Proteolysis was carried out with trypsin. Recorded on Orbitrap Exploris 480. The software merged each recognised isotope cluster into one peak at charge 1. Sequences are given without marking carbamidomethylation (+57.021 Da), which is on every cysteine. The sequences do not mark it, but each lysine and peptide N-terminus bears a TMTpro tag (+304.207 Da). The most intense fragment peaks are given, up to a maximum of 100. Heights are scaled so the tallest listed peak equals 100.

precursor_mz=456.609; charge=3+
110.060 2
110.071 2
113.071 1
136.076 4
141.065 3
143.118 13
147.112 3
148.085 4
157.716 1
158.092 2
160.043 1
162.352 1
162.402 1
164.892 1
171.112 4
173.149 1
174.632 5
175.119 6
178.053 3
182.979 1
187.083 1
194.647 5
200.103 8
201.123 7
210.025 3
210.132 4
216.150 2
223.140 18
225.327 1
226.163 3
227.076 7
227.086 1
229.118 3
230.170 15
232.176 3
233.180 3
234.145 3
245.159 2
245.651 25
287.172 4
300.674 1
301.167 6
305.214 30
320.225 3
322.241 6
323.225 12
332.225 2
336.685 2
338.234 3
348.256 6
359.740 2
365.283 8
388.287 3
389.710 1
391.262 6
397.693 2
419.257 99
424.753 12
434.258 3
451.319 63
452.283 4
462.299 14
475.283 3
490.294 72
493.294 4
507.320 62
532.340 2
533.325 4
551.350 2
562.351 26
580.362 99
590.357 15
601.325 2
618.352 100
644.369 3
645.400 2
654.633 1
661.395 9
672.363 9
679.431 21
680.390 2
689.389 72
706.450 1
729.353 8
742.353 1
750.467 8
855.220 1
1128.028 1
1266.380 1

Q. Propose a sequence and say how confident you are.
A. NAQAVEK
Probability: 99%

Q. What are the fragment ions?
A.
int(AV-CO) 143.118
int(AV) 171.112
int(AQ) 200.103
int(VE-CO) 201.123
y1++ 226.163
int(VE) 229.118
whole tag 305.214
a1 391.262
b1 419.257
y1 451.319
a2 462.299
y6++ 475.283
b2 490.294
y2-H2O 562.351
y2 580.362
a3 590.357
b3-NH3 601.325
b3 618.352
a4 661.395
b4-NH3 672.363
y3 679.431
b4 689.389
y4 750.467

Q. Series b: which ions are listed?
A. b1, b2, b3 and b4.

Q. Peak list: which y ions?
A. y1, y2, y3, y4 and y6.

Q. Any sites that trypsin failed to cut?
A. None.

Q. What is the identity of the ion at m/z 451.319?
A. m/z: 451.319 | Ion: y1 | Description: the last residue (K), charge 1+